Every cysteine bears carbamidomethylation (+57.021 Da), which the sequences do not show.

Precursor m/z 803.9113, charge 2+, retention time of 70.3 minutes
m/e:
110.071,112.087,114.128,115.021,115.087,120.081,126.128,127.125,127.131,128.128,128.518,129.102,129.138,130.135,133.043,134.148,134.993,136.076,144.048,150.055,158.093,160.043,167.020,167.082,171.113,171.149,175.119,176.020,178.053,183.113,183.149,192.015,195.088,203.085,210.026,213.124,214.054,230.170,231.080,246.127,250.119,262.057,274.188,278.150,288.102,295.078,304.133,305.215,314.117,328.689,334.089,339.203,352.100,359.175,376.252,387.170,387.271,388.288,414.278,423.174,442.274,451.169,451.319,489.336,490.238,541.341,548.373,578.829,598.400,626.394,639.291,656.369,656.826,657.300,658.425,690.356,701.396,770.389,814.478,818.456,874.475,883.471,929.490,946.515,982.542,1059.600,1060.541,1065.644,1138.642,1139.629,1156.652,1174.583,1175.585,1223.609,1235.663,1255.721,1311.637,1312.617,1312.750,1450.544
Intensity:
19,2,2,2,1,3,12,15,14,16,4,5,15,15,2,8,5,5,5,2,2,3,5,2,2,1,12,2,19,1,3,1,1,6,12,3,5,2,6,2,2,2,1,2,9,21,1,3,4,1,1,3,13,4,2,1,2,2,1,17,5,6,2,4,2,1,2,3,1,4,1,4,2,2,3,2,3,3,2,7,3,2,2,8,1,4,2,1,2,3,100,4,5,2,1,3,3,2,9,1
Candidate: M(+15.99)M(+15.99)GVPLQCSALLVR, 99%
Modifications: oxidation on M1 and oxidation on M2
Calculated monoisotopic mass: 1605.8041 Da
Precursor mass error: +2.5 ppm
Matched intensity: 44%
Bonds covered: 10 of 13
Protein: Glutamate decarboxylase 2 (Gad2, P48320)
Fragment matches:
  112.087 immonium R-NH3
  133.043 immonium C(cam)
  158.093 y1-NH3
  175.119 y1
  231.080 b2-CH4SO
  274.188 y2
  288.102 b3-CH4SO
  295.078 b2
  304.133 internal M(+15.99)GV
  334.089 b3-H2O
  339.203 internal PLQ
  352.100 b3
  387.170 b4-CH4SO
  387.271 y3
  423.174 a4
  451.169 b4
  578.829 y10^2
  657.300 internal PLQCSA
  658.425 y6
  818.456 y7
  929.490 y8-NH3
  946.515 y8
  1059.600 y9
  1138.642 y10-H2O
  1139.629 y10-NH3
  1156.652 y10
  1255.721 y11
  1312.750 y12

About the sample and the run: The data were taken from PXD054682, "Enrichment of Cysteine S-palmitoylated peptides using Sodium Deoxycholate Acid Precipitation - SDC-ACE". Species listed for the study: Acyrthosiphon pisum and Mus musculus. Conditions of this sample: material: tissue membrane protein fraction (pooled TMT mix of six tissues); tmt channels: kidney, heart, brain, liver, brown adipose tissue, white adipose tissue (2 replicates each), tissue mixture; extract: SDC-ACE enriched de-palmitoylated peptides; method: TMTpro labelling, high pH RP fractionation, Orbitrap Exploris 480, HCD; fraction: high pH fraction 01. The sample was digested using trypsin. MS/MS fragmentation: HCD.